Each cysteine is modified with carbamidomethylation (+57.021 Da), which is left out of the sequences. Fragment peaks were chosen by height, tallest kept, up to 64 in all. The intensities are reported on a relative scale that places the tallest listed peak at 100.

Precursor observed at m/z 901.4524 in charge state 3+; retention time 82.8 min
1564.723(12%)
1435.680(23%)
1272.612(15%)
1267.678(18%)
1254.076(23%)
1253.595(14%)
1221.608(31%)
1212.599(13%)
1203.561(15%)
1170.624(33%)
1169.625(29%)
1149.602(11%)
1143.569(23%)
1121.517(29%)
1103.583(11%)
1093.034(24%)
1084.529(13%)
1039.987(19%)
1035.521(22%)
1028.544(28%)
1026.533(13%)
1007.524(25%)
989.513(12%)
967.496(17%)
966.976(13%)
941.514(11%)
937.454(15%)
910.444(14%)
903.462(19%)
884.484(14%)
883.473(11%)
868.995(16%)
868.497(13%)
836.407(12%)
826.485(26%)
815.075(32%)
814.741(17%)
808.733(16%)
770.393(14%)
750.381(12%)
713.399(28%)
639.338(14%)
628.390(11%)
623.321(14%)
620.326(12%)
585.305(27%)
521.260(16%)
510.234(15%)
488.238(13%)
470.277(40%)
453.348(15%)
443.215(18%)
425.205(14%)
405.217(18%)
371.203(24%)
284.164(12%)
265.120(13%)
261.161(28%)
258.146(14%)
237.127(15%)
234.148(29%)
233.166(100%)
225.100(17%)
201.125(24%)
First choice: FISGLN[+0.9840]HLAALEYEDSDIKDVHSK (very strong, 98%)
Modifications: deamidation on N6; Intensity explained: 56%; Bonds covered: 18 of 23; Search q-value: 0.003; Measured neutral mass: 2701.335 Da
Annotated peaks: IS internal 201.125, HS internal 225.100, a2 233.166, y2 234.148, ISG internal 258.146, b2 261.161, y3 371.203, b4 405.217, y4 470.277, y5 585.305, y6 713.399, b7 770.393, y22^3+ 814.741, y22^3+ M+1 815.075, y7 826.485, b8 883.473, y16^2+ 910.444, y8 941.514, y17^2+ 966.976, y9 1028.544, y18^2+ 1035.521, y19-NH3^2+ 1084.529, y19^2+ 1093.034, y10 1143.569, y22-H2O^2+ 1212.599, y22^2+ 1221.608, b12 1267.678, y11 1272.612, y12 1435.680, y13 1564.723

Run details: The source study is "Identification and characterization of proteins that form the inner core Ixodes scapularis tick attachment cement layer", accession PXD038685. Species in the dataset: Ixodes scapularis and Oryctolagus cuniculus. Sample conditions: extract: urea protein extract, trypsin digest. The enzyme used for digestion was trypsin. Acquisition instrument: Q Exactive HF.